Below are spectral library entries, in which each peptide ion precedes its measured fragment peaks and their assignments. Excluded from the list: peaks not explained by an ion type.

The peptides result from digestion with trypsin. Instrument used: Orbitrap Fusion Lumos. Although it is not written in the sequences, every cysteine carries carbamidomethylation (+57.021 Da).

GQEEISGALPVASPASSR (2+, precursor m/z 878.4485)
871.461 <1.00> "y9"
1199.635 <0.55> "y13"
1112.603 <0.27> "y12"
984.544 <0.26> "y10"
186.087 <0.15> "b2"
517.273 <0.13> "y5"
1055.584 <0.10> "y11"
1312.718 <0.09> "y14"
315.130 <0.08> "b3"
675.341 <0.07> "y7"
604.304 <0.07> "y6"
259.092 <0.07> "int. EE"
427.145 <0.07> "b4-NH3"
854.438 <0.05> "y9-NH3"
444.170 <0.05> "b4"
500.246 <0.05> "y5-NH3"
169.061 <0.05> "b2-NH3"
175.119 <0.05> "y1"
241.081 <0.04> "int. EE-H2O"
298.102 <0.04> "b3-NH3"
372.175 <0.04> "int. EEI"
772.344 <0.03> "b8"
853.451 <0.03> "y9-H2O"
754.338 <0.03> "b8-H2O"
426.160 <0.02> "b4-H2O"
387.149 <0.02> "int. QEE"
258.107 <0.02> "int. QE"
216.097 <0.02> "int. SGA"
587.276 <0.02> "y6-NH3"
774.410 <0.02> "y8"
354.163 <0.02> "int. EEI-H2O"
329.179 <0.02> "int. ISGA"
P(correct): 99%